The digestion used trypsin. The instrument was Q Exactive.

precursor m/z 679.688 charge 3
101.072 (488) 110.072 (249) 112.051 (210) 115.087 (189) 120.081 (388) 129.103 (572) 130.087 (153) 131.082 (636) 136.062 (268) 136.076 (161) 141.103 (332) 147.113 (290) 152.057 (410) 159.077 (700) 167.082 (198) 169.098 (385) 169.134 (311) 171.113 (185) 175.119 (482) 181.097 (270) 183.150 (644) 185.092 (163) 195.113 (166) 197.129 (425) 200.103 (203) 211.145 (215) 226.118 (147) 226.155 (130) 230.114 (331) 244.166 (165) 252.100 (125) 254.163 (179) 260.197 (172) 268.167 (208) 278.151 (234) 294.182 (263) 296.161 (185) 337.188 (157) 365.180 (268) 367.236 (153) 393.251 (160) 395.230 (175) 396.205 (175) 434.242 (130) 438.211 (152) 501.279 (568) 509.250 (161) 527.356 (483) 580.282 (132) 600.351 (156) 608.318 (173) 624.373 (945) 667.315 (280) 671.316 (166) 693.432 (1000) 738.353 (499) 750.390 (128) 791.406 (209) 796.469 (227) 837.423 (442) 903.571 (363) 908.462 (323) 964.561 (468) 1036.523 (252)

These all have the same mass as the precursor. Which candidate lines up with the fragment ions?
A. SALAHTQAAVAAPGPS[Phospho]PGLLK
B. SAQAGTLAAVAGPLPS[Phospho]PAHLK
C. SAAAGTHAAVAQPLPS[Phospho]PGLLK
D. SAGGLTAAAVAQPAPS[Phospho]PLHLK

Answer: C (SAAAGTHAAVAQPLPS[Phospho]PGLLK).

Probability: 0.99
Ion assignments: 147.113 is y1; 260.197 is y2; 527.356 is y5; 791.406 is y7; 396.205 is y7++; 501.279 is y9++; 159.077 is b2; 230.114 is b3; 667.315 is b8; 738.353 is b9; 837.423 is b10; 908.462 is b11; 1036.523 is b12; 129.103 is y1-H2O; 130.087 is y1-NH3; 693.432 is y7-H3PO4; 903.571 is y9-H3PO4; 131.082 is a2; 200.103 is int. AAG; 268.167 is int. PGL; 101.072 is immonium Q; 110.072 is immonium H